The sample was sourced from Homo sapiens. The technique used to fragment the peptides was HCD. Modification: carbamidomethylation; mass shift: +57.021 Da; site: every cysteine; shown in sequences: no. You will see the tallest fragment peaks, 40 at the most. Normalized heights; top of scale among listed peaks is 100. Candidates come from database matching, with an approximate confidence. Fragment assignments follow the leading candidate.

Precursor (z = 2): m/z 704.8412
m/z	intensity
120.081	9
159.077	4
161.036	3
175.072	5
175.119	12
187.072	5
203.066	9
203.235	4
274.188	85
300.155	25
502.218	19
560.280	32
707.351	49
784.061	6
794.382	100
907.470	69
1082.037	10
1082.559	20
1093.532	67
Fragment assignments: y7 at 794.382, y2 at 274.188, y8 at 907.470, y10 at 1093.532, y6 at 707.351, y5 at 560.280, LGE internal at 300.155, b5 at 502.218, y1 at 175.119, immonium F at 120.081, b2 at 203.066, a2 at 175.072, GE internal at 187.072, GE-CO internal at 159.077
Ranking: {"SDLGELSFGNDVR": "confident"}
Modified residues: none
Elemental formula: C59H93N17O23
Precursor error: +3.4 ppm
Intensity explained: 92%
Backbone bonds with an ion: 8 of 12
Precursor neutral mass: 1407.668 Da